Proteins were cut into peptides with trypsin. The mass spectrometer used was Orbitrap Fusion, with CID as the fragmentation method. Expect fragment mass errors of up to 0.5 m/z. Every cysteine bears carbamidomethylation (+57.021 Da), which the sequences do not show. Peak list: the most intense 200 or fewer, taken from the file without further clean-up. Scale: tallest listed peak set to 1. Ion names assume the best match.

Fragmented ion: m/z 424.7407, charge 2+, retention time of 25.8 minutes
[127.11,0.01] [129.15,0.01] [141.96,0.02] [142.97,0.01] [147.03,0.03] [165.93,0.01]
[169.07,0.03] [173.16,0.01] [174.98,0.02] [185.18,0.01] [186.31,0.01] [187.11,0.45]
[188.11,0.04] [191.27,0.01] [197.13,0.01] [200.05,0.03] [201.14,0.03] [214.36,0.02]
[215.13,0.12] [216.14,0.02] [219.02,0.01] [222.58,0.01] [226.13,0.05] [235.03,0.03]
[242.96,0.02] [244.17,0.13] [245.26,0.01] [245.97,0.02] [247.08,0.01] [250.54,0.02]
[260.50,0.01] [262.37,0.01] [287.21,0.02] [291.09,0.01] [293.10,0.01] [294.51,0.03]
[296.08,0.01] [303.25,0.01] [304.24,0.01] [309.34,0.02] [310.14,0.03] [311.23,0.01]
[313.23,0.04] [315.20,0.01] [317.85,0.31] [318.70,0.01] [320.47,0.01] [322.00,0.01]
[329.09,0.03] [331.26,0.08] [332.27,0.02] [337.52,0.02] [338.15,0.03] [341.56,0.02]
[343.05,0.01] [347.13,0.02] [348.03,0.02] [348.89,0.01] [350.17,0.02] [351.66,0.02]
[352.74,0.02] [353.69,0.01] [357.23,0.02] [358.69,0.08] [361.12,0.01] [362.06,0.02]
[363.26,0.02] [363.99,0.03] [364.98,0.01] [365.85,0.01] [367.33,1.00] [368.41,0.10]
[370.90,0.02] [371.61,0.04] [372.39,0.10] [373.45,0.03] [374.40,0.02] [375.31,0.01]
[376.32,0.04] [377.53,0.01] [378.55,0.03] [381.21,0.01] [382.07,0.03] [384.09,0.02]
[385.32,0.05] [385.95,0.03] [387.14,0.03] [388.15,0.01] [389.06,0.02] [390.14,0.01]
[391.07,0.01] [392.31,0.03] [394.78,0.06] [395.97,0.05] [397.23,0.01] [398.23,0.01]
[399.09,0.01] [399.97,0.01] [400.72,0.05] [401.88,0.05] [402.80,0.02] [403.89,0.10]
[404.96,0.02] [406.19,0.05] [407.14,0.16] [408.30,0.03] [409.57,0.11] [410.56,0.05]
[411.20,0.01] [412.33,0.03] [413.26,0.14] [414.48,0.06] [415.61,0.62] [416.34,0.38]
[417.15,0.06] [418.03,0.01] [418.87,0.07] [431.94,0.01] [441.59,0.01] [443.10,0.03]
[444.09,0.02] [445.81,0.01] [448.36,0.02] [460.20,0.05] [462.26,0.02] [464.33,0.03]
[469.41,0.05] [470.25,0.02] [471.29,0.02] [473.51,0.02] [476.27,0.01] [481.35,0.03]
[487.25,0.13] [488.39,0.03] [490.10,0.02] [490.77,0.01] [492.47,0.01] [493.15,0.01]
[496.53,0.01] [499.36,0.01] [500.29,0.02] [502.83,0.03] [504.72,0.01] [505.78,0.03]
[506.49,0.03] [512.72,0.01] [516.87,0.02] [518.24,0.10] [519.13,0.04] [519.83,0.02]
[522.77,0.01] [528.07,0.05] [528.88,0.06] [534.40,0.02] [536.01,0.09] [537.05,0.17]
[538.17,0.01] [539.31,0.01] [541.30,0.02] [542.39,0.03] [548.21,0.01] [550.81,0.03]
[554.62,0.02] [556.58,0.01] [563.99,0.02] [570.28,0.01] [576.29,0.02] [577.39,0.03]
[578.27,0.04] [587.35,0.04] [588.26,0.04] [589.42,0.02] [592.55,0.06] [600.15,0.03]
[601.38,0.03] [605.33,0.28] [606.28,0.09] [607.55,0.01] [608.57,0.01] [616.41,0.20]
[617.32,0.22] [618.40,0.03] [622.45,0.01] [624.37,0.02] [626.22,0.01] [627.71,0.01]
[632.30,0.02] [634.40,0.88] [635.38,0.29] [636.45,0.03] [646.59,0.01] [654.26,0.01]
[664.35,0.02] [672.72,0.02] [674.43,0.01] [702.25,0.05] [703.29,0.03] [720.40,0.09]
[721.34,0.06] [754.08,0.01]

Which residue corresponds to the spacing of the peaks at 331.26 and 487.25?
The gap is 155.99, which matches arginine (R), residue mass 156.10.

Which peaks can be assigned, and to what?
147.03 -> y1 +K, 244.17 -> y2 +P, 331.26 -> y3 +S, 487.25 -> y4 +R, 634.40 -> y5 +F, 317.85 -> y5^2, 367.33 -> y6^2 +V, 215.13 -> b2 +DV, 518.24 -> b4 +FR, 605.33 -> b5 +S, 226.13 -> y2-H2O, 313.23 -> y3-H2O, 616.41 -> y5-H2O, 617.32 -> y5-NH3, 587.35 -> b5-H2O, 187.11 -> a2, 415.61 -> parent-H2O^2, 488.39 -> y4 13C, 519.13 -> b4 13C, 606.28 -> b5 13C, 618.40 -> y5-NH3 13C, 635.38 -> y5 13C

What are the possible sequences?
DVFRSPK
Estimated probability: 0.99
Other possibilities: none

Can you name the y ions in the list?
y1, y2, y3, y4, y5 and y6.

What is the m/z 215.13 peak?
For m/z 215.13, the assignment is b2: the first 2 residues (DV), charge 1+.

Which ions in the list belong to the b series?
b2, b4 and b5.

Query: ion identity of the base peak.
m/z 367.33, ion y6^2, the last 6 residues (VFRSPK), charge 2+.